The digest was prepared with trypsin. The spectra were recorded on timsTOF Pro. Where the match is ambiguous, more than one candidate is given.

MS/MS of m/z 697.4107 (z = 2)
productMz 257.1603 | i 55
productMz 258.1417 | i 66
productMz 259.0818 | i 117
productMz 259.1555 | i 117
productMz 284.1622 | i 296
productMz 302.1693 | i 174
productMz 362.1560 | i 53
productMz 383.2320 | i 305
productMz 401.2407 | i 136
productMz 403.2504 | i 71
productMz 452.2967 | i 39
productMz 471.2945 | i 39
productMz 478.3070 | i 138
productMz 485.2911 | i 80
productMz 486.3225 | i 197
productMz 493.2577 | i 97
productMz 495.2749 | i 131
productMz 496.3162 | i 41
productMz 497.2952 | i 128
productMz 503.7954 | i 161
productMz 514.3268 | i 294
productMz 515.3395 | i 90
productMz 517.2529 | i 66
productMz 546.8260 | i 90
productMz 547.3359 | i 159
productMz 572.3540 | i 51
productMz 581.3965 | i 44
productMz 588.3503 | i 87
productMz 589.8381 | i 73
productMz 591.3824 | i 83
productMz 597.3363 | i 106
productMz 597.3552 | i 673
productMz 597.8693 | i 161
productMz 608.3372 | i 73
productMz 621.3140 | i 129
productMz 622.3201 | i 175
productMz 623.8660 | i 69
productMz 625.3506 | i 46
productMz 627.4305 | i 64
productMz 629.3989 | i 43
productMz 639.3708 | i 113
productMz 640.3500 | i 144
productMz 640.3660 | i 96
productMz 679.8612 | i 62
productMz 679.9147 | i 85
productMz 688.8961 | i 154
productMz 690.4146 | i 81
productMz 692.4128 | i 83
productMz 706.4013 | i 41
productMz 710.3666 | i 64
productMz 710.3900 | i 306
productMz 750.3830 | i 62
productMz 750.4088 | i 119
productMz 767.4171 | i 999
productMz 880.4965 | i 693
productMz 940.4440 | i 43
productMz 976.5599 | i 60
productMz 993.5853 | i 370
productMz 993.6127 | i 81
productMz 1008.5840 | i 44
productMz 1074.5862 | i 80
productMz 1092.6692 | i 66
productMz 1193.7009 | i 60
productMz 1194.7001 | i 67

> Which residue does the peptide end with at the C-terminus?
Lysine, i.e. K.

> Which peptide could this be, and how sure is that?
SITVILGAHNLQK
Probability correct: 0.99
Competing matches: none close

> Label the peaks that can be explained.
767.42,y(7)+
880.50,y(8)+
597.36,y(11)++
993.59,y(9)+
710.39,y(6)+
383.23,b(4)-H2O+
284.16,b(3)-H2O+
514.33,b(5)+
622.32,y(5)-NH3+
302.17,b(3)+
503.80,b(10)++
688.90,prec-NH3++
401.24,b(4)+
495.27,b(10)-NH3++
497.30,y(9)++
546.83,y(10)++
588.35,y(11)-H2O++
1194.70,y(11)+ iso1
258.14,y(2)-NH3+
1092.67,y(10)+
750.38,y(7)-NH3+
976.56,y(9)-NH3+
1193.70,y(11)+
257.16,y(2)-H2O+
496.32,b(5)-H2O+